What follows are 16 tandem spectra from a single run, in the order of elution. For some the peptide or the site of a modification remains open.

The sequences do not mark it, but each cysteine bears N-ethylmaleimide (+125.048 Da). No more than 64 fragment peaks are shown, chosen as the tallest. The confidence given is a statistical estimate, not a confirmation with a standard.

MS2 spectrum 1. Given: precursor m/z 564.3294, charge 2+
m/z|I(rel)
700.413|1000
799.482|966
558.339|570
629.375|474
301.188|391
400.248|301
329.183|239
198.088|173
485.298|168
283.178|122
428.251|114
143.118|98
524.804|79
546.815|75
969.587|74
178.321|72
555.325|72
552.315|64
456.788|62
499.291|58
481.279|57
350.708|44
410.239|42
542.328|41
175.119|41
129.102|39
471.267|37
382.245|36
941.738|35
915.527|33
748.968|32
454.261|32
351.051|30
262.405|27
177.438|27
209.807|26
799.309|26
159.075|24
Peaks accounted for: y1 +R (175.119), y5 (558.339), y6 +A (629.375), y7 +A (700.413), y7++ (350.708), y8 +V (799.482), y8++ (400.248), y9++ +I (456.788), y10 +G (969.587), y10++ (485.298), b2 +GT (159.075), b4 +GI (329.183), b5 +V (428.251), b6 +A (499.291), b3-H2O (198.088), b5-H2O (410.239), b6-H2O (481.279), b7-H2O (552.315), a4 (301.188), parent-H2O++ (555.325)
Suggested sequence: GTGIVAAPASKR 99%

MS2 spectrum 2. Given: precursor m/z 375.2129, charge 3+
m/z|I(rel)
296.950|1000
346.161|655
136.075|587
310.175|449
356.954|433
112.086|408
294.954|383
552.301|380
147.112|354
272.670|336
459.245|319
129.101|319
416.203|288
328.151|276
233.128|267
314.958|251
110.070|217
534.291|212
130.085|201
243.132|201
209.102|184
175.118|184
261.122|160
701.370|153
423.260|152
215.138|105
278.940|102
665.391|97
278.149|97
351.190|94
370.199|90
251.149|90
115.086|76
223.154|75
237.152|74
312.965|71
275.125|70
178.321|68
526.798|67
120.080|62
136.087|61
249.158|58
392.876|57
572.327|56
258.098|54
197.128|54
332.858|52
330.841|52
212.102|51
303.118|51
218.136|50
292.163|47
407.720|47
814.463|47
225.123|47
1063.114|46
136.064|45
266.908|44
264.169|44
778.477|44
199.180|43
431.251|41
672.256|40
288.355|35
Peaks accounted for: y1 +K (147.112), y2 +Y (310.175), y3 +L (423.260), y4 +E (552.301), y5 +I (665.391), y6 +L (778.477), y8++ +HH (526.798), b2 +AH (209.102), b3 +H (346.161), b4 +L (459.245), b5 +I (572.327), b6 +E (701.370), b6++ (351.190), b7 +L (814.463), y1-H2O (129.101), y1-NH3 (130.085), y2-H2O (292.163), y4-H2O (534.291), b3-H2O (328.151), a4 (431.251), internal IE-CO (215.138), internal HL-CO (223.154), internal IE-H2O (225.123), internal IE (243.132), internal HL (251.149), internal HH (275.125), Imm-H (110.070), Imm-Y (136.075)
Suggested sequence: AHHLIELYK 99%

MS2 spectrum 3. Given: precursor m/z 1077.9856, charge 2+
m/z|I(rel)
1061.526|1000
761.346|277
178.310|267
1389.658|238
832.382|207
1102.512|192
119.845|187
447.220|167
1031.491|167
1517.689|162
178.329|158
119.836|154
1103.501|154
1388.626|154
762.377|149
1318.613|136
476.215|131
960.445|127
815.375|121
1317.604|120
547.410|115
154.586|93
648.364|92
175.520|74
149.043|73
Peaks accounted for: y4 (447.220), y8 (761.346), y9 +A (832.382), y10 +Q (960.445), y11 +A (1031.491), y12 +A (1102.512), y14 +SQ (1317.604), y15 +A (1388.626), b4 (476.215), y14 isotope (1318.613)
Suggested sequence: FAEQYQASQAAQAGGAEGENK 90%

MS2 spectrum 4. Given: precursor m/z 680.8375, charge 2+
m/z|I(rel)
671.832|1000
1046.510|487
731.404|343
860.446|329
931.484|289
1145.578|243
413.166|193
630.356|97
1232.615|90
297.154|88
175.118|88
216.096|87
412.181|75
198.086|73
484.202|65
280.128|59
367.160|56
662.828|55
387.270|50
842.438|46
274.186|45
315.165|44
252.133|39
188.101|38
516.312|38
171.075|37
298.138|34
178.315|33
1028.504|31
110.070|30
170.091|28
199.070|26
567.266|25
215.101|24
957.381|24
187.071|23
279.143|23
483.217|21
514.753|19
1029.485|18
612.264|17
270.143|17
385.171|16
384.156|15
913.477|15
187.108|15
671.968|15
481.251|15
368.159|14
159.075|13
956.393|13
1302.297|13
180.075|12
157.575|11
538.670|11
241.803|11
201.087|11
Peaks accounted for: y1 +R (175.118), y2 +V (274.186), y3 +L (387.270), y4 +E (516.312), y5 +N (630.356), y6 +T (731.404), y7 +E (860.446), y8 +A (931.484), y9 +D (1046.510), y10 +V (1145.578), y11 +S (1232.615), b2 +QS (216.096), b3 +V (315.165), y7-H2O (842.438), y8-H2O (913.477), y9-H2O (1028.504), y9-NH3 (1029.485), y9-H2O++ (514.753), b2-H2O (198.086), b2-NH3 (199.070), b3-H2O (297.154), b3-NH3 (298.138), b4-H2O (412.181), b4-NH3 (413.166), b5-H2O (483.217), b5-NH3 (484.202), b6-H2O (612.264), b9-H2O (956.393), b9-NH3 (957.381), a2 (188.101), parent-H2O++ (671.832), internal DA-CO (159.075), internal DA (187.071), internal SV (187.108), internal AE (201.087), internal VD (215.101)
Suggested sequence: QSVDAETNELVR 99%

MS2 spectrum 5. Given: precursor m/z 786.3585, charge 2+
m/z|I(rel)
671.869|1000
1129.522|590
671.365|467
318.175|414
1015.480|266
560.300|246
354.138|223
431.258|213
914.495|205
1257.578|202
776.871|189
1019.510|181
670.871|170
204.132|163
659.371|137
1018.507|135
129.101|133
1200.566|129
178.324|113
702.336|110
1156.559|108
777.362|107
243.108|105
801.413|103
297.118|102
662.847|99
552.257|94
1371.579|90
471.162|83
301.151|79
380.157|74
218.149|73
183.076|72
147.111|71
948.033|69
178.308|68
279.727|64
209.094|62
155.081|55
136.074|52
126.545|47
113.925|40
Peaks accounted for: y1 +K (147.111), y2 +G (204.132), y3 +N (318.175), y4 +I (431.258), y5 +E (560.300), y6 +V (659.371), y8 +CQ (1015.480), y9 +N (1129.522), y10 +A (1200.566), y11 +G (1257.578), y1-H2O (129.101), y3-NH3 (301.151), b2-H2O (183.076), b3-H2O (297.118), b4-H2O (354.138), internal ANG (243.108), internal NCQ (471.162)
Suggested sequence: EANGANCQVEINGK 99%

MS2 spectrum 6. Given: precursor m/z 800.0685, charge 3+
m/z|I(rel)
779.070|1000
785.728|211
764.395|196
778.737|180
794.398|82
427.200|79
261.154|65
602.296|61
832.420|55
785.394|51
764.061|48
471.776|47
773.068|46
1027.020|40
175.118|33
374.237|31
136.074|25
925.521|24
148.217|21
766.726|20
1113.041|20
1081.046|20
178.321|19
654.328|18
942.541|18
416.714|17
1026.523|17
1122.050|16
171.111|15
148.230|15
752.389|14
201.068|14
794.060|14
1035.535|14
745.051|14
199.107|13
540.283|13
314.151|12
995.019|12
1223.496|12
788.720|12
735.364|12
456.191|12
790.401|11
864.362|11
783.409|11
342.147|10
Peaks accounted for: y1 +R (175.118), y8 (942.541), y8++ (471.776), y19++ (1027.020), b2 +TP (199.107), y8-NH3 (925.521), a2 (171.111), parent-CH4SO+++ (778.737), parent-H2O+++ (794.060), parent-NH3+++ (794.398)
Suggested sequence: TPM[Oxidation]PSRPESPGAMTPSINSLRR 50% / TPMPSRPESPGAM[Oxidation]TPSINSLRR 10%

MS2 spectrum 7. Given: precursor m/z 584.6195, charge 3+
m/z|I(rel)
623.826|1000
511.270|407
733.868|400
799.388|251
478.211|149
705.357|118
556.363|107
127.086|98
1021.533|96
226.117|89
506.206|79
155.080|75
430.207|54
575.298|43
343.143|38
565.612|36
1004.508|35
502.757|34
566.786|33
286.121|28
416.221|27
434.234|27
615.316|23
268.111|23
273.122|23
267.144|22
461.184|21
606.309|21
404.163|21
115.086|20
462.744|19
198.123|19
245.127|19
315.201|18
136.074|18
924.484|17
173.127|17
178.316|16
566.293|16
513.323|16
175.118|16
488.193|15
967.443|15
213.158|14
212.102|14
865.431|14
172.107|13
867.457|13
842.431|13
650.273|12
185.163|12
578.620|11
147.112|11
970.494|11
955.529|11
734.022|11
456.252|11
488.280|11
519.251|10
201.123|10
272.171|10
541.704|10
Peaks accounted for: y1 +R (175.118), y2 +P (272.171), y8 (867.457), y8++ (434.234), y9 +G (924.484), y9++ (462.744), y10 +P (1021.533), y10++ (511.270), y11++ +Q (575.298), y12++ +P (623.826), y13++ +Y (705.357), y14++ +G (733.868), y15++ +M (799.388), y16+++ +P (565.612), b2 +GP (155.080), b3 +M (286.121), b4 +G (343.143), b5 +Y (506.206), y10-NH3 (1004.508), y10-NH3++ (502.757), y11-NH3++ (566.786), y12-NH3++ (615.316), b3-H2O (268.111), b5-H2O (488.193), a2 (127.086), a5 (478.211), parent-H2O+++ (578.620), internal PQ-CO (198.123), internal GPG (212.102), internal PQ (226.117), Imm-Y (136.074)
Suggested sequence: GPMGYPQPGPGGMPRPR 99%

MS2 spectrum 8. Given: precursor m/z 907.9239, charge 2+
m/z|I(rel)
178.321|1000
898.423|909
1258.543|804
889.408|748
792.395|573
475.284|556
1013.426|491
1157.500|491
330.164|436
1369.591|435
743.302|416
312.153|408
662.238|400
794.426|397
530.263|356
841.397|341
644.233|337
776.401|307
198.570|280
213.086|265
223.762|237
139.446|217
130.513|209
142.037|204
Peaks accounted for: y4 (530.263), y7 +PVD (841.397), y8 +G (898.423), y11 +GSD (1157.500), y12 +T (1258.543), b3 +ETV (330.164), y13-NH3 (1369.591), b2-H2O (213.086), b3-H2O (312.153)
Suggested sequence: ETVVQTGSDGPVDGYYK 90%

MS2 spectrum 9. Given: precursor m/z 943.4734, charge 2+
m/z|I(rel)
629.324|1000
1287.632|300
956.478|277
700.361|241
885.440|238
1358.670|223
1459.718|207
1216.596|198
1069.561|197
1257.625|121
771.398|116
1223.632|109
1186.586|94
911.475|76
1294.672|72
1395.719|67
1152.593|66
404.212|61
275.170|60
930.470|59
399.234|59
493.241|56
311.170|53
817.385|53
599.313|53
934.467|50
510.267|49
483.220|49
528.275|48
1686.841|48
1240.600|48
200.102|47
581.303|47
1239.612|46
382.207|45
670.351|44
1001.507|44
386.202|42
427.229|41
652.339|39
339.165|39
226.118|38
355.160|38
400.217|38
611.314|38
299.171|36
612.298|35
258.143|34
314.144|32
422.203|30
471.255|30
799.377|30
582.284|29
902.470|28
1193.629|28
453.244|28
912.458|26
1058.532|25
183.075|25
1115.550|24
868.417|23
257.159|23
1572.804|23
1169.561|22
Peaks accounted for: y2 +QK (275.170), y3 +E (404.212), y5 +PQ (629.324), y6 +A (700.361), y7 +A (771.398), y8 +N (885.440), y9 +A (956.478), y10 +L (1069.561), y11 +M[Oxidation] (1216.596), y12 +A (1287.632), y13 +A (1358.670), y14 +T (1459.718), y15 +L (1572.804), y17 +GG (1686.841), b2 +AQ (200.102), b4 +GG (314.144), b5 +L (427.229), b6 +T (528.275), b7 +A (599.313), b8 +A (670.351), b9 +M[Oxidation] (817.385), b10 +L (930.470), b11 +A (1001.507), b12 +N (1115.550), b13 +A (1186.586), b14 +A (1257.625), y2-H2O (257.159), y2-NH3 (258.143), y3-H2O (386.202), y5-H2O (611.314), y5-NH3 (612.298), y8-NH3 (868.417), y11-CH4SO (1152.593), y12-CH4SO (1223.632), y13-CH4SO (1294.672), y14-CH4SO (1395.719), b2-NH3 (183.075), b6-H2O (510.267), b7-H2O (581.303), b7-NH3 (582.284), b8-H2O (652.339), b9-H2O (799.377), b10-H2O (912.458), b13-NH3 (1169.561), b14-CH4SO (1193.629), b14-H2O (1239.612), b14-NH3 (1240.600), a5 (399.234), a10 (902.470), parent-CH4SO++ (911.475), parent-H2O++ (934.467), internal PQ (226.118), internal LAN (299.171), internal PQE (355.160), internal PQEQ (483.220)
Suggested sequence: AQGGLTAAM[Oxidation]LANAAPQEQK 99%

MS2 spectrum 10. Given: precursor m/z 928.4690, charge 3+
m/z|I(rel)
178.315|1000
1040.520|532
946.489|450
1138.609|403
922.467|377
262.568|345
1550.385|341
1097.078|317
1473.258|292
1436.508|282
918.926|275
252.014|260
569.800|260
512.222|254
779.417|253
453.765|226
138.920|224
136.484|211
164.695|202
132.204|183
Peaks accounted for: y11 (1138.609), y11++ (569.800), y19++ (946.489), y21++ +TS (1040.520), y22++ +L (1097.078), parent-H2O+++ (922.467)
Suggested sequence: [Gln->pyro-Glu]-QSTGPHLTSPAPVGQFGARPASPAQGQR 60%

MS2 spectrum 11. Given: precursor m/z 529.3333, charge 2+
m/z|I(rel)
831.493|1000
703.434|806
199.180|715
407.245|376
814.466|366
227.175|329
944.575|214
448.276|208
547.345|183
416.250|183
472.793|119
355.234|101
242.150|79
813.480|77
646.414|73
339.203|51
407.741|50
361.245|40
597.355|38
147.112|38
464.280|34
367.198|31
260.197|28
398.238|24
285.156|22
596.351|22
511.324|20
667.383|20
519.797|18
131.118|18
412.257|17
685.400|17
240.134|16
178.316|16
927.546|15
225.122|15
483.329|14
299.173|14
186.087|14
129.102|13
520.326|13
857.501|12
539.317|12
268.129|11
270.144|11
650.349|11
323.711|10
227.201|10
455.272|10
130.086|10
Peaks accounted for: y1 +K (147.112), y2 +L (260.197), y3 +T (361.245), y4 +S (448.276), y5 +V (547.345), y6 +V (646.414), y6++ (323.711), y7 +G (703.434), y8 +Q (831.493), y8++ (416.250), y9 +L (944.575), y9++ (472.793), b2 +IL (227.175), b3 +Q (355.234), b4 +G (412.257), b5 +V (511.324), y1-H2O (129.102), y1-NH3 (130.086), y8-H2O (813.480), y8-NH3 (814.466), y8-H2O++ (407.245), y8-NH3++ (407.741), y9-NH3 (927.546), y9-NH3++ (464.280), a2 (199.180), a5 (483.329), parent-H2O++ (520.326), internal QG (186.087), internal LQ (242.150), internal QGV (285.156), internal LQG (299.173), internal LQGV (398.238)
Suggested sequence: ILQGVVSTLK 99%

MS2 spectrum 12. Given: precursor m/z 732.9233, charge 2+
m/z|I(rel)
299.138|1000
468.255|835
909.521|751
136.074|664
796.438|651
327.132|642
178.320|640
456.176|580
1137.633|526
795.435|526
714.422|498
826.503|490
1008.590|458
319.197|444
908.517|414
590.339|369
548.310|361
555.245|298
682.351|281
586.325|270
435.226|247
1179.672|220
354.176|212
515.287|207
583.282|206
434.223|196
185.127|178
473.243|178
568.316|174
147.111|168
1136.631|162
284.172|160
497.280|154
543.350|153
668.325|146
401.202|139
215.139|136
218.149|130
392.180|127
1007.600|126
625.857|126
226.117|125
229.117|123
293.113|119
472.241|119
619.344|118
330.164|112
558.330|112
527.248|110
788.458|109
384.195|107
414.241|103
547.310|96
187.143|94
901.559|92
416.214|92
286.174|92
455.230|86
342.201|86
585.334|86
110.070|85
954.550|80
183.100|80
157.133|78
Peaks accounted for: y1 +K (147.111), y5 (543.350), y8 +PSV (826.503), y9 +Q (954.550), y11 +PQ (1179.672), y11++ (590.339), y12++ +A (625.857), b2 +TL (215.139), b3 +A (286.174), a2 (187.143)
Suggested sequence: TLAPQQPSVPSLVK 90%
Probable co-eluting peptide: YYEVILVDPSHK (2+), giving y2 (284.172), b2 (327.132), b3 (456.176), y4 (468.255), b4 (555.245), y5 (583.282), b5 (668.325), y6 (682.351), y7 (795.435), y8 (908.517), y10 (1136.631)

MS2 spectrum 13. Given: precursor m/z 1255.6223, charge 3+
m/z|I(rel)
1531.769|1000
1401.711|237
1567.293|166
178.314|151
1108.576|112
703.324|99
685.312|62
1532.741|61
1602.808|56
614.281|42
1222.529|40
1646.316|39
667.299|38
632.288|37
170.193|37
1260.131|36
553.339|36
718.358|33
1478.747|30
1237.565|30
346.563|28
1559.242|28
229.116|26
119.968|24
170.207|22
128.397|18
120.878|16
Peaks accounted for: y5 (553.339), y15 (1478.747), y23++ (1108.576), y26++ +MAT (1260.131), y29++ +PSV (1401.711), y31++ +PY (1531.769), y32++ +A (1567.293), y33++ +A (1602.808), y34++ +S (1646.316), b2 +DL (229.116), b7 (632.288), b8 +A (703.324), y16-NH3 (1532.741), b7-H2O (614.281), b8-H2O (685.312)
Suggested sequence: DLASSSAAPYPSVMATPARPSSAAPATNESPASAPPLAR 90%

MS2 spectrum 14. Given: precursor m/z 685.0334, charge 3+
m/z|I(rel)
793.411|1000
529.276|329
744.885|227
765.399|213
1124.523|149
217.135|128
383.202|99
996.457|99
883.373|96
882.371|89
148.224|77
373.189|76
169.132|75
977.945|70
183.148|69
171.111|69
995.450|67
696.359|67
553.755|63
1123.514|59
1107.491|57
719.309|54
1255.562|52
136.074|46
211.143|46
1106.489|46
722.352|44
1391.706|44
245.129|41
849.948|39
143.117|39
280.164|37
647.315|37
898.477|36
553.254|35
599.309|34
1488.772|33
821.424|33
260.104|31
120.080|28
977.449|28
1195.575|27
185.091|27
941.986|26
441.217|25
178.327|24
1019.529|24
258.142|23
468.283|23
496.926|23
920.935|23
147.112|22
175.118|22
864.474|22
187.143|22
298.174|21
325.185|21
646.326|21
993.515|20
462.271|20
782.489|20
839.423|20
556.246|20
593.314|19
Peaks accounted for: y1 +R (175.118), y6 (765.399), y6++ (383.202), y7 +V (864.474), y8 +E (993.515), y10 +AM (1195.575), y12 +PV (1391.706), y12++ (696.359), y13 +P (1488.772), y13++ (744.885), y14++ +P (793.411), y15++ +L (849.948), y16++ +P (898.477), y17++ +S (941.986), b2 +VA (171.111), b3 +S (258.142), b5 +PL (468.283), a2 (143.117), internal PL-CO (183.148), internal SP (185.091), internal PL (211.143), internal SPL-H2O (280.164), internal SPL (298.174), internal VPQ (325.185), internal PPPVA (462.271), internal PPPVAM (593.314)
Suggested sequence: VASPLPPPVAMEVPQDHLR 99%

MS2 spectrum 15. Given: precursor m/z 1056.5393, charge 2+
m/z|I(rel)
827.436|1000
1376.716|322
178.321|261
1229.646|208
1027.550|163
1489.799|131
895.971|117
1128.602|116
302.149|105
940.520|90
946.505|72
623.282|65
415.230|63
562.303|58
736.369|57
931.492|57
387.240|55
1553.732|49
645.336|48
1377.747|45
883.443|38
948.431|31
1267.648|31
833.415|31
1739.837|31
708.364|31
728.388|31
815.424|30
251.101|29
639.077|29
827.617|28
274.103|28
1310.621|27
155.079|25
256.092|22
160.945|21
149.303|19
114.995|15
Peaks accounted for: y9 (827.436), y10 +I (940.520), y11 +S (1027.550), y12 +T (1128.602), y13 +T (1229.646), y14 +F (1376.716), y15 +I (1489.799), y18++ +PGF (895.971), y19++ +A (931.492), b2 +SY (251.101), b6 (623.282), b7 +I (736.369), internal PGF (302.149), internal PGFI (415.230), internal PGFIF (562.303)
Suggested sequence: SYAPGFIFTTSIPPSTAAGAR 90%

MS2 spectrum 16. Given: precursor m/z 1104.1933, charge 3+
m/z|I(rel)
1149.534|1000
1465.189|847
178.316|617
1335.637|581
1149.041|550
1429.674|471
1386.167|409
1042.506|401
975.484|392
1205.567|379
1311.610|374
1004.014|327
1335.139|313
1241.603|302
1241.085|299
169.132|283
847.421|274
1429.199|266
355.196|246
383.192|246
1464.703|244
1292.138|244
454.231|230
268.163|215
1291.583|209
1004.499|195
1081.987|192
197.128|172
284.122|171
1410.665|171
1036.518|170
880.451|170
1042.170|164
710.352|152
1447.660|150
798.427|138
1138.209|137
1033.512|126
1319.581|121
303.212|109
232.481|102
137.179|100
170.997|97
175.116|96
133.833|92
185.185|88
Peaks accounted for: y2 +RK (303.212), y8 (847.421), y10 +GA (975.484), y16 (1447.660), y23++ (1149.041), y24++ +L (1205.567), y25++ +A (1241.085), y27++ +ST (1335.139), y29++ +ST (1429.199), y30++ +A (1464.703), y32+++ +PV (1042.170), b3 +ADP (284.122), b4 +V (383.192), b5 +A (454.231), y16-H2O (1429.674), a4 (355.196), internal PVA (268.163), y32+++ isotope (1042.506), y23++ isotope (1149.534), y27++ isotope (1335.637)
Suggested sequence: ADPVASTSTALPTELDFFGATAGDGAAGTAEDRK 90%

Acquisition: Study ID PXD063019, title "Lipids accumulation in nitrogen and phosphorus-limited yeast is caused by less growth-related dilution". The study covers Yarrowia lipolytica and Rhodotorula toruloides. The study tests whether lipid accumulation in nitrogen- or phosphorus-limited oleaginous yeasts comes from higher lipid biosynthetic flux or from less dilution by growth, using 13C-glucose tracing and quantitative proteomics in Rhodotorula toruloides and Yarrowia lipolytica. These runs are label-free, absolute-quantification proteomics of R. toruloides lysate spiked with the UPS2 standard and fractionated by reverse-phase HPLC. Sample conditions: strain: IFO0880; material: cells; method: label-free data-dependent acquisition, Orbitrap Fusion Lumos. The protein sample was treated with trypsin for digestion. The method of fragmentation was HCD.